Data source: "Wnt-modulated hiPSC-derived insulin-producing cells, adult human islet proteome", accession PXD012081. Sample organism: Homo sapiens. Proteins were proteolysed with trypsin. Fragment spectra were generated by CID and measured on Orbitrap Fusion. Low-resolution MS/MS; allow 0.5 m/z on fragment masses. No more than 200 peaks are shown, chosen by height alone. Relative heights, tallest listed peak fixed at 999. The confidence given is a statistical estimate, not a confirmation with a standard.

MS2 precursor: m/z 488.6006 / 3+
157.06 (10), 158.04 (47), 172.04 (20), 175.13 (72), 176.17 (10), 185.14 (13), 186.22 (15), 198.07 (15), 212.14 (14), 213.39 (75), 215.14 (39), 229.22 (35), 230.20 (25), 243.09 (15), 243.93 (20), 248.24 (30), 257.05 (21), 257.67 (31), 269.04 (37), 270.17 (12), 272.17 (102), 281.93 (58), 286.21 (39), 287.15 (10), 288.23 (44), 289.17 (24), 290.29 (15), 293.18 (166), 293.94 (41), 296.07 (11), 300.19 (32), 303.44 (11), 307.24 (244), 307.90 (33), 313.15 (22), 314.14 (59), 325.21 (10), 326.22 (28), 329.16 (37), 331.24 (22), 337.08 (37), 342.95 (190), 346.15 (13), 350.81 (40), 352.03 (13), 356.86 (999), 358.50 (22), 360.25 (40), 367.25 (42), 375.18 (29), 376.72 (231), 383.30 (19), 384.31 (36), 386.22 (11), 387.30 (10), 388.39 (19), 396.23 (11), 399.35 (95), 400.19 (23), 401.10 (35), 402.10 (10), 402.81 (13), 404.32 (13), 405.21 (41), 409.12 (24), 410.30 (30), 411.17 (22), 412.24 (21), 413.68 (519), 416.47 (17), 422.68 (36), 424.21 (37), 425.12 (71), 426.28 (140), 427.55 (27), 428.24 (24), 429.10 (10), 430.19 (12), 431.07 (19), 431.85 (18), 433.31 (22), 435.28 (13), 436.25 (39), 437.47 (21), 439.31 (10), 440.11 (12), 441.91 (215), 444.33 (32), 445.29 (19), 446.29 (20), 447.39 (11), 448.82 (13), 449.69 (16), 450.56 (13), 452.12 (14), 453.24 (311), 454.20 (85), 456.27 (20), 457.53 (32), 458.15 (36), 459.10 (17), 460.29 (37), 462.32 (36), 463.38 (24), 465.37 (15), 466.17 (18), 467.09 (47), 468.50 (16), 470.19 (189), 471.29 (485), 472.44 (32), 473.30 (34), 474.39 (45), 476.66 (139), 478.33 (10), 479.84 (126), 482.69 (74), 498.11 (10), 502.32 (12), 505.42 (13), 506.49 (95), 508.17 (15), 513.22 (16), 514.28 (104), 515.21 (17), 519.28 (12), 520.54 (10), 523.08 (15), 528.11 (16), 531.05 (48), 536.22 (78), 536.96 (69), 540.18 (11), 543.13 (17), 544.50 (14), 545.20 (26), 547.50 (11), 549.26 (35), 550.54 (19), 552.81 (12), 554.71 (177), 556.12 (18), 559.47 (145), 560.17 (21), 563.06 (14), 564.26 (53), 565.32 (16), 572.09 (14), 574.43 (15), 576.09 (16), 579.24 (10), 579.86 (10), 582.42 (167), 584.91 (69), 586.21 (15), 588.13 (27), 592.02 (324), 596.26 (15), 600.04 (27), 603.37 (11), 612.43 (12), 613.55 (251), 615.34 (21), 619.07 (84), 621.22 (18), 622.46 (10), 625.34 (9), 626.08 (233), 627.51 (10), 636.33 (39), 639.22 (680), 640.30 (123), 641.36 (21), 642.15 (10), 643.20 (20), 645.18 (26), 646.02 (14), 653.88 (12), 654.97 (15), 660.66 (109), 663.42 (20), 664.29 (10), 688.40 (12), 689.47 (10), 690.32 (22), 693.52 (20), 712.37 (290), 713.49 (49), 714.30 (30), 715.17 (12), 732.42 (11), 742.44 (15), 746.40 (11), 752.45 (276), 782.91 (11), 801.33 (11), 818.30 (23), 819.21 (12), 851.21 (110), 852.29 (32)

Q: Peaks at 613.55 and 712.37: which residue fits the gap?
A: Here the gap is 98.82, a match for valine (V) with its residue mass of 99.07.

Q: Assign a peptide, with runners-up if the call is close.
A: (+229.16)-HFVVLGEYDR [firm]

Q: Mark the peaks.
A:
* 175.13 = y1
* 272.17 = y2-H2O
* 307.24 = b3 2+
* 356.86 = b4 2+
* 367.25 = b1
* 376.72 = y6 2+
* 413.68 = b5 2+
* 426.28 = y7 2+
* 441.91 = b6 2+
* 453.24 = y3
* 454.20 = y3 iso1
* 506.49 = b7 2+
* 514.28 = b2
* 515.21 = b2 iso1
* 582.42 = y4
* 613.55 = b3
* 639.22 = y5
* 640.30 = y5 iso1
* 712.37 = b4
* 713.49 = b4 iso1
* 752.45 = y6

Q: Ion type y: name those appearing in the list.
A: y1, y3, y4, y5, y6 and y7.

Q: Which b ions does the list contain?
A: b1, b2, b3, b4, b5, b6 and b7.